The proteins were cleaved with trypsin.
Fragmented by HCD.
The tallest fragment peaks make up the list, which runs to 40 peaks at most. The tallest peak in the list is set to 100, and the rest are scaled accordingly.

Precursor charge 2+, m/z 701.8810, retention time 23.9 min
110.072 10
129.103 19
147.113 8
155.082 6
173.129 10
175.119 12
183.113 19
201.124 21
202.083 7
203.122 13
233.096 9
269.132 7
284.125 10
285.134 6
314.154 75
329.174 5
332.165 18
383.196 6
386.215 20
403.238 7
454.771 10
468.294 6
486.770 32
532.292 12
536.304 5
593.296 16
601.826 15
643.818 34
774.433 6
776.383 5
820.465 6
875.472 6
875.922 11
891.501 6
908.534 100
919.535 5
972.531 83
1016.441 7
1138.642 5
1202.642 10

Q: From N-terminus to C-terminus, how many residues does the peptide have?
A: 12 amino acid residues.

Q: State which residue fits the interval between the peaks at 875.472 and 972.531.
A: The gap amounts to 97.059; the matching residue is proline (P) at residue mass 97.053.

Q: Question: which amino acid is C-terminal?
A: Arginine (R).

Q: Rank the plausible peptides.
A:
#1 VTMVPTNKPM[Oxidation]IR, confident, 99%

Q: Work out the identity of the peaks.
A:
- 173.129: a2
- 175.119: y1
- 183.113: b2-H2O
- 201.124: b2
- 233.096: internal TM
- 314.154: b3-H2O
- 332.165: b3
- 454.771: y8-CH4SO^2
- 468.294: y4-CH4SO
- 486.770: y8^2
- 532.292: y4
- 536.304: y9^2
- 601.826: y10^2
- 774.433: y6
- 875.472: y7
- 908.534: y8-CH4SO
- 972.531: y8
- 1138.642: y10-CH4SO
- 1202.642: y10

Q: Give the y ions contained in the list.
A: y1, y4, y6, y7, y8, y9 and y10.

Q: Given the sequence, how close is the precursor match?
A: Calculated m/z: 701.8809; error: +0.2 ppm.

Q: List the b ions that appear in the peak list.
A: b2 and b3.